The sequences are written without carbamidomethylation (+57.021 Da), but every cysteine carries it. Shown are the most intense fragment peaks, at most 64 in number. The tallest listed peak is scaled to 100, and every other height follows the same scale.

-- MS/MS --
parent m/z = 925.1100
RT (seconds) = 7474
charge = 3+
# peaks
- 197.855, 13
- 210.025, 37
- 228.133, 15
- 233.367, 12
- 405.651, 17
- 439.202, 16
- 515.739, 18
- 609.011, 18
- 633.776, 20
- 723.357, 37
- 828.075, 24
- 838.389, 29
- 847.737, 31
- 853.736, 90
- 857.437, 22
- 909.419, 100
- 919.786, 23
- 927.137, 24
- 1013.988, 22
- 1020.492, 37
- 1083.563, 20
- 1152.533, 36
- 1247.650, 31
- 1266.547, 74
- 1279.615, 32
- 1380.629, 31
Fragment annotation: {"y5+": 723.36, "y6+ +D": 838.39, "y7+ +A": 909.42, "y10+ +DNQ": 1266.55, "y10++": 633.78, "b7+": 857.44, "b8+ +Y": 1020.49, "int. LN": 228.13}
Top hit: KQEITEQYLNFLDNQADTFHYR (very likely)
PTMs: none | Molecular formula: C124H181N33O40 | Calculated monoisotopic mass: 2772.3144 Da | Intensity explained: 40% | Backbone bonds with an ion: 6 of 21 | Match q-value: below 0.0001 | Taxon: Caenorhabditis elegans | Precursor neutral mass: 2772.308 Da | Order taken from the database: K1-Q7, L9-L12, D13-Q15, T18-R22

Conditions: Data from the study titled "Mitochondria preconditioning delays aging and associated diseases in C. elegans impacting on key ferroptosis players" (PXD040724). The sample was taken from Caenorhabditis elegans. Digest: trypsin. Instrument for these spectra: Q Exactive.